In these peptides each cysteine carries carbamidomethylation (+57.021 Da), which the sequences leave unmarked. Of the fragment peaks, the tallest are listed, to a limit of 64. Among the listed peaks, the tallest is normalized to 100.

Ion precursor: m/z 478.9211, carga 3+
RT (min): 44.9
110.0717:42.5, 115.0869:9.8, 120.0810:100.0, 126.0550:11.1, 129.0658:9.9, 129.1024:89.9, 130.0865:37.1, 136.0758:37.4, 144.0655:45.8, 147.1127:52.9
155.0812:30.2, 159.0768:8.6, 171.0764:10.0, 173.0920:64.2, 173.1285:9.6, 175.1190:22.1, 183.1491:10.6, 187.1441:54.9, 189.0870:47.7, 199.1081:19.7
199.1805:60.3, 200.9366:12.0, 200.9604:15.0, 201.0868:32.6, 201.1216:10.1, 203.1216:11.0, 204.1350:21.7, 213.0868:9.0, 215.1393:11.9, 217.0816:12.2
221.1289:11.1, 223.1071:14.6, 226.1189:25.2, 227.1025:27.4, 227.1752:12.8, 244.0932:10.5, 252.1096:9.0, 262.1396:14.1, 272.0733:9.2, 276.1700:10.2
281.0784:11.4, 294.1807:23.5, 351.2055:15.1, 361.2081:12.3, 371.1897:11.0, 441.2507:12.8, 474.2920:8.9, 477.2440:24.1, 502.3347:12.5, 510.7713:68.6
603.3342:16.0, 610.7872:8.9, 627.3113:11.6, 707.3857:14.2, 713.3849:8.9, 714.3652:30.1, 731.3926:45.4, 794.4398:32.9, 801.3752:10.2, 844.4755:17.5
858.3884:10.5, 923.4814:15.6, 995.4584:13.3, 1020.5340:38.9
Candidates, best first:
  AETLPEYELNKK | 0.99
PTMs: none
Molecular formula: C64H103N15O22
Calculated monoisotopic mass: 1433.7402 Da
Error: +0.9 ppm
Share of listed intensity explained: 32%
Bond coverage: 6 of 11
Measured neutral mass: 1433.741 Da
Stretches of unproven order: A1-E2, T3-L4, Y7-E8, L9-K11
Fragment annotation: y1-H2O (129.1024); y8++ (510.7713); a2 (173.0920); y1 (147.1127); y8 (1020.5340); Imm-Y (136.0758); y1-NH3 (130.0865); y6 (794.4398); b2 (201.0868); y7 (923.4814); y4 (502.3347)

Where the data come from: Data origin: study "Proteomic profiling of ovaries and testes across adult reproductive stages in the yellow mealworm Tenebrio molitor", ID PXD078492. Derived from Tenebrio molitor. Experimental condition: material: ovary; time: 1 days post-eclosion. The protein sample was treated with trypsin for digestion. Tandem mass spectra were obtained on Q Exactive HF by means of HCD fragmentation.